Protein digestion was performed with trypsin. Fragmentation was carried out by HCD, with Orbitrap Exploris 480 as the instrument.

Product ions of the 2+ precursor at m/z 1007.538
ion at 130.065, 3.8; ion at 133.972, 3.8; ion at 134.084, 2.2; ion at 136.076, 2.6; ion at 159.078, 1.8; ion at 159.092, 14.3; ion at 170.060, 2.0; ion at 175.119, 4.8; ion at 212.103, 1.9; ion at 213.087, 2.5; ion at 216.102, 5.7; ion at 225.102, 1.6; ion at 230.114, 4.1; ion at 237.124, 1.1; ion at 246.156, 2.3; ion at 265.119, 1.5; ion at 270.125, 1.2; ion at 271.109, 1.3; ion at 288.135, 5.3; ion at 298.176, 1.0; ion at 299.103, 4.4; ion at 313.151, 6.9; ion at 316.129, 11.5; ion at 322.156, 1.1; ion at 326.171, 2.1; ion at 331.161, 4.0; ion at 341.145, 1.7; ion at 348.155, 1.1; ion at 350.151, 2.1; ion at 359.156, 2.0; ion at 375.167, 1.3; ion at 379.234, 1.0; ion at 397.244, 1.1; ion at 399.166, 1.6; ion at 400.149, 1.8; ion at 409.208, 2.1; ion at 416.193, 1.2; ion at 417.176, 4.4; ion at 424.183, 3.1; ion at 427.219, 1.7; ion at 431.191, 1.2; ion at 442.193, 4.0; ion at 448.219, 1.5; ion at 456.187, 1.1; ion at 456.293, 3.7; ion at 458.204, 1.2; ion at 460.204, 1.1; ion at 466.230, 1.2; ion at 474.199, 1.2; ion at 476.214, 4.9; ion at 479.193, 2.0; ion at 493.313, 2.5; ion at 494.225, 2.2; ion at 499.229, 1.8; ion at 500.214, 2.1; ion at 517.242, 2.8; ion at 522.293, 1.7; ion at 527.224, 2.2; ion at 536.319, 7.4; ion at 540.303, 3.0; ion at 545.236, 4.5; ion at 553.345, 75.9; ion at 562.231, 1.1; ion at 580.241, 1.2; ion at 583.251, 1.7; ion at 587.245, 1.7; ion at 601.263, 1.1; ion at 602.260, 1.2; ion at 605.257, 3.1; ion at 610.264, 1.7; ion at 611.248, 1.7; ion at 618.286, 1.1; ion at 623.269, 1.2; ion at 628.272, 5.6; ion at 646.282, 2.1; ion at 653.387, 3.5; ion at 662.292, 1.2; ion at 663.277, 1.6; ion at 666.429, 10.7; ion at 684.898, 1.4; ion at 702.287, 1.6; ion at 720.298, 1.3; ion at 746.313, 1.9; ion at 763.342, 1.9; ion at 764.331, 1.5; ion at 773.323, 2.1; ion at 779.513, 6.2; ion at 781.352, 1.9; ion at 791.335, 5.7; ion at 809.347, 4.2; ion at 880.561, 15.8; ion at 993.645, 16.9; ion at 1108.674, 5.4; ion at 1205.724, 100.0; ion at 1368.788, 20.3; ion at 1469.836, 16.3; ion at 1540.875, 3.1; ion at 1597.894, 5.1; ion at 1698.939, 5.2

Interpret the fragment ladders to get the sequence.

The precursor m/z of 1007.538 at charge 2+ translates to a neutral mass of 2013.061 Da.

Stepping through the y ions from the C-terminus, beginning from water plus a proton (19.018):
y1 175.119: +156.101 = R
y2 246.156: +71.037 = A
y4 456.293: +210.137 = a gap that may be L/I + P (this step gives no order)
y5 553.345: +97.052 = P
y6 666.429: +113.084 = L/I
y7 779.513: +113.084 = L/I
y8 880.561: +101.048 = T
y9 993.645: +113.084 = L/I
y10 1108.674: +115.029 = D
y11 1205.724: +97.050 = P
y12 1368.788: +163.064 = Y
y13 1469.836: +101.048 = T
y14 1540.875: +71.039 = A
y15 1597.894: +57.019 = G
y16 1698.939: +101.045 = T
Going from the last y ion to the whole peptide (MH+): 315.13 = a gap that may be E + W (this step gives no order)

b series, N-terminal residue first, counted from a proton (1.007):
b2 316.129: +315.122 = a gap that may be E + W (this step gives no order)
b3 417.176: +101.047 = T
b4 474.199: +57.023 = G
b5 545.236: +71.037 = A
b6 646.282: +101.046 = T
b7 809.347: +163.065 = Y

Combined: <gap 315.122>TGATYPDLTLLP<gap 210.137>AR. These steps give only the mass of each gap. L is written for L/I.

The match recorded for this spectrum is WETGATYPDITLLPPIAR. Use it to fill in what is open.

Gap 315.122 -> WE (315.122)
Gap 210.137 -> PI (210.137)
The peptide's calculated mass is 2013.057 Da.

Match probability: 99%
Ions assigned:
- y11, 1205.724
- y5, 553.345
- y12, 1368.788
- y9, 993.645
- y13, 1469.836
- y8, 880.561
- imm(W), 159.092
- b2, 316.129
- y6, 666.429
- y5-NH3, 536.319
- y7, 779.513
- b7-H2O, 791.335
- b6-H2O, 628.272
- y10, 1108.674
- a2, 288.135
- y16, 1698.939
- y15, 1597.894
- y1, 175.119
- b5, 545.236
- b3, 417.176
- b7, 809.347
- TGA internal, 230.114
- TGAT internal, 331.161
- y4, 456.293
- PDITLL internal, 653.387
- y14, 1540.875
- PDITL internal, 540.303
- a5, 517.242
- imm(Y), 136.076
- PD internal, 213.087
- y2, 246.156
- b5-H2O, 527.224
- b6, 646.282
- PDI internal, 326.171
- ETGA internal, 359.156
- a7, 781.352
- TGA-H2O internal, 212.103
- TG internal, 159.078
- PDIT internal, 427.219
- b3-H2O, 399.166
- TY internal, 265.119
- y12^2, 684.898
- b4, 474.199
- TY-CO internal, 237.124
- b4-H2O, 456.187
- a6, 618.286
- PPIA internal, 379.234